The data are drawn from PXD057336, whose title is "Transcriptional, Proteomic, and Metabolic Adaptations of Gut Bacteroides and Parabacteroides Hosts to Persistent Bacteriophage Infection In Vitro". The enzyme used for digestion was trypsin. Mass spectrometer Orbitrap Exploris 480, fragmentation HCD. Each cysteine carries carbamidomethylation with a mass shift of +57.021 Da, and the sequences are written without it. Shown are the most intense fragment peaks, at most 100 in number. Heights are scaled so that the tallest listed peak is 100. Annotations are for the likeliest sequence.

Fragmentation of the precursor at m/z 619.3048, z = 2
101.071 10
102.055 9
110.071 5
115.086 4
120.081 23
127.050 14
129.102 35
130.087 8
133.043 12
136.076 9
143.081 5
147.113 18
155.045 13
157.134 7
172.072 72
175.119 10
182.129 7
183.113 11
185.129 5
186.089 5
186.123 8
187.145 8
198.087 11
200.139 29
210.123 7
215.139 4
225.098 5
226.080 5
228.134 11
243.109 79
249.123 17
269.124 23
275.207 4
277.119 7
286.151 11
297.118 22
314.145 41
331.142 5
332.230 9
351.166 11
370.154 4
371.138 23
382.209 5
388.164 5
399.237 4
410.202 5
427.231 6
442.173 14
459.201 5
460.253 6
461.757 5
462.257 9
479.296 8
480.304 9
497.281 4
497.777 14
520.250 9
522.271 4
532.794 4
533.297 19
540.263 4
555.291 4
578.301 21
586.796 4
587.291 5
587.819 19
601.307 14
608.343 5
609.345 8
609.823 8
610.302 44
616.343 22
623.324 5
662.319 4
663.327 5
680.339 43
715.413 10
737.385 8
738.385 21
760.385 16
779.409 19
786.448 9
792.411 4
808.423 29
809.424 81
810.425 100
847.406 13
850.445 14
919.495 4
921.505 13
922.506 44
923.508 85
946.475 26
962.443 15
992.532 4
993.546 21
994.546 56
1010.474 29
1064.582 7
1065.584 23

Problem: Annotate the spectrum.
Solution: 610.30 p-H2O(2+) | 680.34 y6 | 1010.47 y9 | 200.14 a2 | 946.48 y9-CH4SO | 371.14 b3-NH3 | 616.34 y6-CH4SO | 779.41 y7 | 850.45 y8 | 442.17 b4-NH3 | 133.04 Imm-C(cam) | 228.13 b2 | 715.41 y7-CH4SO | 175.12 y1 | 101.07 a1 | 786.45 y8-CH4SO | 210.12 b2-H2O | 459.20 b4 | 388.16 b3 | 623.32 y5 | 522.27 y4 | 370.15 b3-H2O | 540.26 b5-H2O

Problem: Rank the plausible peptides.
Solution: QVCAVGTTVM[+15.9949]R
Chance of being right: 99%

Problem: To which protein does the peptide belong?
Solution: S-adenosylmethionine:tRNA ribosyltransferase-isomerase (queA, A0A139LJ41, Bacteroides intestinalis), residues 257 to 267.

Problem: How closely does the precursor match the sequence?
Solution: The theoretical m/z is 619.3050, which gives an error of -0.3 ppm.